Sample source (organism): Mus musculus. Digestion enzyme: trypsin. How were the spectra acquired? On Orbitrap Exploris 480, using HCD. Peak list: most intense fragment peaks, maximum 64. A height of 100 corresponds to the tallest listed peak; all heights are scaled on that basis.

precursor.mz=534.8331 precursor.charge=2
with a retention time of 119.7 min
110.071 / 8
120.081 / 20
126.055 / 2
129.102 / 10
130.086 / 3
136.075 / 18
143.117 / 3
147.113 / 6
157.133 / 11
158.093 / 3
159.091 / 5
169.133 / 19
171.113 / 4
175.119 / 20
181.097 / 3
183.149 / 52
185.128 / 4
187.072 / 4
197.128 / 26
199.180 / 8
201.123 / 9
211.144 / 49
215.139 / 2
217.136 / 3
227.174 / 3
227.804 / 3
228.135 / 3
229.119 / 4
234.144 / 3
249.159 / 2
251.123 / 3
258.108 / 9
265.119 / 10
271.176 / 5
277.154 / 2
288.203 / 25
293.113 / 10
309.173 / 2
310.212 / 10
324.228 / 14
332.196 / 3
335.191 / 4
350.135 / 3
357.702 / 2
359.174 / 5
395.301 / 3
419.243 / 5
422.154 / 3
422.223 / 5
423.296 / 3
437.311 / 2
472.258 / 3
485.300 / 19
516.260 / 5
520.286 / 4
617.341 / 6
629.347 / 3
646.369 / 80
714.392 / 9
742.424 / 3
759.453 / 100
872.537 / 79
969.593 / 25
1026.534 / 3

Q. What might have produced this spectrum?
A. VPLILNMIR
Confidence in the match: 0.99
Next best: n/a

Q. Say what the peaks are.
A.
* 158.093 = y1-NH3
* 169.133 = a2
* 175.119 = y1
* 183.149 = int. PL-CO
* 197.128 = b2
* 199.180 = int. LI-CO
* 211.144 = int. PL
* 227.174 = int. LI
* 228.135 = int. LN
* 271.176 = y2-NH3
* 288.203 = y2
* 310.212 = b3
* 324.228 = int. PLI
* 359.174 = int. LNM
* 395.301 = a4
* 419.243 = y3
* 423.296 = b4
* 437.311 = int. PLIL
* 472.258 = int. ILNM
* 485.300 = y8^2+
* 516.260 = y4-NH3
* 629.347 = y5-NH3
* 646.369 = y5
* 742.424 = y6-NH3
* 759.453 = y6
* 872.537 = y7
* 969.593 = y8